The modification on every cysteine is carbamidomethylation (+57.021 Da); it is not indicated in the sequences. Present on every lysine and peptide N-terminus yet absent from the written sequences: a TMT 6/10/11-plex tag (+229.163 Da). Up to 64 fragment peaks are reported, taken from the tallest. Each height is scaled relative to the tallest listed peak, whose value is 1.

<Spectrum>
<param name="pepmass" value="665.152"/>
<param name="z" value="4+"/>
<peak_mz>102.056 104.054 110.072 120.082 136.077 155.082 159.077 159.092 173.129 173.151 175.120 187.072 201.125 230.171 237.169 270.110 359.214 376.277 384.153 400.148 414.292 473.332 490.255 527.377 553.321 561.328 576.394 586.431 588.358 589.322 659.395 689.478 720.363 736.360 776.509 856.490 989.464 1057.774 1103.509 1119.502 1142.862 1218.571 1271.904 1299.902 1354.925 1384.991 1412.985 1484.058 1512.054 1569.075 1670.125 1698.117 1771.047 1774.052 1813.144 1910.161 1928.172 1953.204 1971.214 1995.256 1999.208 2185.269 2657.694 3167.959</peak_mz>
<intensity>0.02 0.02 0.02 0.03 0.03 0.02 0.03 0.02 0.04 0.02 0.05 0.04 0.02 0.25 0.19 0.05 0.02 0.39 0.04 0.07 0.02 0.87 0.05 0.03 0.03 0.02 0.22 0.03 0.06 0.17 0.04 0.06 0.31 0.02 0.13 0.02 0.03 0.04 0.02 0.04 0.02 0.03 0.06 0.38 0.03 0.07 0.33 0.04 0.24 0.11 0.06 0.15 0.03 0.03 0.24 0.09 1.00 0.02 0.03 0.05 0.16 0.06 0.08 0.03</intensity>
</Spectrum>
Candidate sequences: {"KIKLELVGEDDAADPK": 0.99}
Modifications: only the fixed ones
Theoretical neutral mass: 2656.5823 Da
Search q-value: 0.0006
Precursor neutral mass: 2656.579 Da
Fragment ions: 1928.172 [b(11)], 473.332 [y(2)], 376.277 [y(1)], 1299.902 [b(5)], 1412.985 [b(6)], 230.171 [tag ion], 1512.054 [b(7)], 1813.144 [b(10)], 237.169 [y(2)^2+], 1999.208 [b(12)], 1698.117 [b(9)], 1569.075 [b(8)], 1910.161 [b(11)-H2O], 1384.991 [a(6)], 1271.904 [a(5)], 1670.125 [a(9)], 588.358 [y(3)], 2185.269 [b(14)], 187.072 [internal GE], 1057.774 [b(3)], 1484.058 [a(7)], 659.395 [y(4)], 159.077 [internal GE-CO], 1971.214 [a(12)], 102.056 [immonium E]

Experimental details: Sample organism: Cupriavidus necator H16. Experimental condition: strain: H16; material: cells. For digestion, trypsin was used. What were the spectra measured on? Q Exactive. Note that fragments of known charge are reported as if singly charged.